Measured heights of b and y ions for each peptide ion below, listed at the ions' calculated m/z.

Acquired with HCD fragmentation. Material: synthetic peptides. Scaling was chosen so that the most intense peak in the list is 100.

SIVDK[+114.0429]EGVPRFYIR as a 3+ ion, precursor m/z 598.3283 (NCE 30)
175.119  3 (y1)
201.123  18 (b2)
300.192  2 (b3)
426.248  5 (y6(2+))
504.293  8 (y8(2+))
568.814  9 (y9(2+))
598.325  13 (b10(2+))
689.883  22 (y10(2+))
747.397  53 (y11(2+))
796.931  100 (y12(2+))

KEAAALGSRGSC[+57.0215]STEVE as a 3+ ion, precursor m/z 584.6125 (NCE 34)
148.060  100 (y1)
247.129  45 (y2)
258.145  8 (b2)
292.674  1 (b6(2+))
329.182  10 (b3)
400.219  7 (b4)
442.751  1 (b9(2+))
471.256  20 (b5)
514.778  7 (b11(2+))
584.340  14 (b6)
594.793  21 (b12(2+))
638.309  15 (b13(2+))
641.362  2 (b7)
688.833  22 (b14(2+))
753.354  68 (b15(2+))
802.888  7 (b16(2+))

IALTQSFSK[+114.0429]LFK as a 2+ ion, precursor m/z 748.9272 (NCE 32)
147.113  13 (y1)
185.128  70 (b2)
294.181  18 (y2)
298.213  20 (b3)
399.260  10 (b4)
407.265  10 (y3)
527.319  2 (b5)
549.801  2 (y8(2+))
600.325  11 (y9(2+))
649.403  7 (y4)
656.867  10 (y10(2+))
692.385  5 (y11(2+))
736.435  28 (y5)
883.504  34 (y6)
970.536  100 (y7)
1090.589  2 (b9)
1098.594  44 (y8)
1199.642  74 (y9)
1312.726  21 (y10)
1383.763  9 (y11)

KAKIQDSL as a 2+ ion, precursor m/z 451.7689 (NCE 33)
132.102  94 (y1)
200.139  44 (b2)
219.134  100 (y2)
328.234  23 (b3)
342.706  24 (b6(2+))
386.222  27 (b7(2+))
441.318  16 (b4)
462.219  18 (y4)
569.377  39 (b5)
575.304  8 (y5)
684.404  42 (b6)
703.398  35 (y6)
771.436  44 (b7)
774.436  84 (y7)

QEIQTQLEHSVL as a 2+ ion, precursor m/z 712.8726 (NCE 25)
132.102  27 (y1)
231.170  9 (y2)
258.108  82 (b2)
371.193  53 (b3)
455.261  29 (y4)
499.251  16 (b4)
527.780  14 (y9(2+))
554.275  11 (b9(2+))
584.304  41 (y5)
597.791  44 (b10(2+))
600.299  15 (b5)
647.325  78 (b11(2+))
697.388  36 (y6)
825.446  42 (y7)
926.494  100 (y8)
1054.553  55 (y9)
1107.543  15 (b9)
1167.637  79 (y10)

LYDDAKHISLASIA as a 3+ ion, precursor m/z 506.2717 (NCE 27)
203.139  9 (y2)
277.155  25 (b2)
392.182  8 (b3)
478.745  2 (b8(2+))
507.209  3 (b4)
522.261  13 (b9(2+))
578.246  2 (b5)
578.803  13 (b10(2+))
614.322  32 (b11(2+))
657.838  100 (b12(2+))
702.362  2 (y13(2+))
714.380  7 (b13(2+))
843.400  1 (b7)
956.484  5 (b8)
1043.516  3 (b9)
1156.600  1 (b10)
1314.669  2 (b12)

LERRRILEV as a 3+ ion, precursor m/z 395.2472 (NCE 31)
118.086  50 (y1)
243.134  15 (b2)
278.172  4 (b4(2+))
315.203  4 (y5(2+))
356.222  100 (b5(2+))
393.253  8 (y6(2+))
412.764  15 (b6(2+))
469.306  15 (b7(2+))
533.828  23 (b8(2+))
535.825  8 (y8(2+))
555.336  4 (b4)
629.398  4 (y5)

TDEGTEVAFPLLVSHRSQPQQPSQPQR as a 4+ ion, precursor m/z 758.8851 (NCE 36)
175.119  10 (y1)
217.082  37 (b2)
346.124  3 (b3)
400.230  10 (y3)
403.146  3 (b4)
695.043  7 (y18(3+))
712.374  35 (y6)
718.871  3 (y12(2+))
787.401  12 (y13(2+))
803.342  3 (b8)
830.917  43 (y14(2+))
840.432  7 (y7)
880.451  43 (y15(2+))
936.993  37 (y16(2+))
993.535  21 (y17(2+))
1042.061  100 (y18(2+))
1065.544  10 (y9)
1115.596  28 (y19(2+))
1151.114  27 (y20(2+))
1200.648  3 (y21(2+))
1280.634  3 (y11)
1372.699  2 (b13)

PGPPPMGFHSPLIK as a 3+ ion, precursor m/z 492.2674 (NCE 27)
147.113  29 (y1)
155.081  45 (b2)
252.134  8 (b3)
260.197  8 (y2)
347.716  14 (y6(2+))
349.187  10 (b4)
421.250  1 (y7(2+))
446.240  1 (b5)
449.761  2 (y8(2+))
459.718  2 (b9(2+))
470.334  13 (y4)
503.234  2 (b10(2+))
557.366  13 (y5)
563.807  23 (y10(2+))
608.303  28 (b12(2+))
612.334  100 (y11(2+))
634.302  7 (b7)
660.860  69 (y12(2+))
664.845  6 (b13(2+))
689.371  70 (y13(2+))
694.425  11 (y6)
781.370  6 (b8)
841.493  2 (y7)
898.515  7 (y8)
1126.608  16 (y10)
1223.661  17 (y11)

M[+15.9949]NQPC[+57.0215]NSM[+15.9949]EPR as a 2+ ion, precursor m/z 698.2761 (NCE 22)
262.086  24 (b2)
272.172  15 (y2)
390.144  59 (b3)
401.214  4 (y3)
503.708  6 (y8(2+))
548.250  2 (y4)
567.737  11 (y9(2+))
635.282  7 (y5)
647.228  2 (b5)
749.325  4 (y6)
761.271  3 (b6)
909.355  3 (y7)
995.338  2 (b8)
1006.408  100 (y8)
1124.380  7 (b9)
1134.467  6 (y9)

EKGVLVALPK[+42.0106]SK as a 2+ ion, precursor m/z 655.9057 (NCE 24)
147.113  4 (y1)
234.145  8 (y2)
258.145  20 (b2)
315.166  10 (b3)
404.250  1 (y3)
414.235  35 (b4)
501.303  77 (y4)
527.319  22 (b5)
591.384  19 (y11(2+))
614.387  35 (y5)
626.387  33 (b6)
685.424  100 (y6)
697.424  15 (b7)
784.493  76 (y7)
810.508  24 (b8)
897.577  95 (y8)
996.645  9 (y9)
1053.667  60 (y10)
1077.667  3 (b10)
1164.699  2 (b11)